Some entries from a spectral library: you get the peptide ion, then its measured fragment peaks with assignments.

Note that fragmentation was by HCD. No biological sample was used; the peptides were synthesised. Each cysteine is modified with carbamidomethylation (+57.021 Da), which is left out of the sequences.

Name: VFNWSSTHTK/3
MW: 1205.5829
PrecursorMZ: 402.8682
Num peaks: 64
120.081 39 immonium F
130.065 9
147.113 3 y1
159.091 7 immonium W
217.097 3
219.149 67 a2
234.124 2 int. FN-CO
245.091 4
247.144 27 b2
248.158 5 y2
256.108 2
260.139 2
262.118 19 int. FN
273.134 27 int. NW-CO
283.118 2
284.101 3
287.153 3 y5^2+
288.203 7
301.129 16 int. NW
324.908 8
324.947 4
329.680 10
330.668 5 y6^2+
342.919 6
361.187 6 b3
364.170 2
369.844 5 y9^3+
384.911 2
385.223 4 y3
390.859 3
391.192 3
396.865 3 precursor-H2O^3+
397.194 13 precursor-NH3^3+
414.706 3 y7-H2O^2+
415.195 14 y7-NH3^2+
423.709 20 y7^2+
428.700 7
442.700 2
448.198 3 int. FNW
454.207 2
458.221 5
462.719 3
463.213 4
463.706 6
471.724 13 y8-H2O^2+
472.219 24 y8-NH3^2+
480.730 75 y8^2+
486.207 2
486.279 5
536.256 2
536.747 7
545.258 13 y9-H2O^2+
545.753 23 y9-NH3^2+
554.264 100 y9^2+
561.298 3
573.299 27 y5
642.322 5 y6-H2O
658.351 2
660.331 60 y6
828.403 2 y7-H2O
846.411 21 y7
856.394 5
960.455 2 y8
971.420 2
Estimated confidence: 99%

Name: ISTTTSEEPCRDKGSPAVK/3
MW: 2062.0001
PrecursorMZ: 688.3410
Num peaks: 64
130.086 2 y1-NH3
147.113 6 y1
155.118 2
173.129 17 a2
183.113 2 b2-H2O
185.092 2 int. SP
201.123 30 b2
284.160 17 b3-H2O
302.170 2 b3
367.198 2
385.208 9 b4-H2O
403.219 2 b4
414.271 2 y4
468.247 3
486.255 5 b5-H2O
554.272 2
558.325 4 y6
587.953 5 y16^3+
595.283 3
600.957 9
607.819 17 y11^2+
609.628 33
611.274 3
615.632 46
621.635 58 y17^3+
627.633 2
633.300 2
638.639 7
644.642 3
650.645 27 y18^3+
662.328 2
664.329 3
667.659 5
668.331 3
670.331 5
672.340 14 y12^2+
676.334 83
680.326 3
682.337 37 precursor-H2O^3+
684.327 2
686.416 2 y7
727.857 2 y13-H2O^2+
736.861 15 y13^2+
753.345 3 b13^2+
771.378 2 y14-H2O^2+
780.378 42 y14^2+
830.902 54 y15^2+
858.894 3
873.429 3
881.426 56 y16^2+
902.409 2
909.925 3
913.941 2
922.941 4 y17-H2O^2+
931.949 100 y17^2+
936.942 3
948.943 6
957.456 2
957.953 6
958.955 10 b18^2+
966.461 4 y18-H2O^2+
975.466 87 y18^2+
980.457 3
1149.513 2
Estimated confidence: 99%

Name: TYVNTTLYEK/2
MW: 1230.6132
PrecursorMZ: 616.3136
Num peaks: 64
147.113 6 y1
171.645 4
173.092 5
180.765 4
201.086 8
224.756 4
225.098 6
237.123 64 a2
243.134 8
258.922 5
259.525 5
265.118 67 b2
268.165 5
278.156 6
278.940 5
296.160 9
318.347 5
339.538 5
352.260 5
364.185 17 b3
425.205 10
439.219 7 y3
445.199 5
454.761 7
456.752 4
484.258 11 y8^2+
503.238 5
530.789 7
543.928 5
549.590 13
549.926 11
553.591 5
562.284 6
571.772 7
593.270 5
600.570 5
606.745 7
606.843 25
607.308 21 precursor-H2O^2+
607.799 27 precursor-NH3^2+
608.292 6
610.617 5
629.289 25
653.354 7 y5
693.813 7
702.822 69
744.031 6
744.354 11
744.693 5
754.395 11 y6
758.340 9
758.841 9
759.680 5
767.342 44
805.883 5
809.177 5
823.888 30
859.407 6
868.441 51 y7
884.332 5
949.509 5
950.474 7 y8-NH3
967.509 100 y8
981.861 4
Estimated confidence: 99%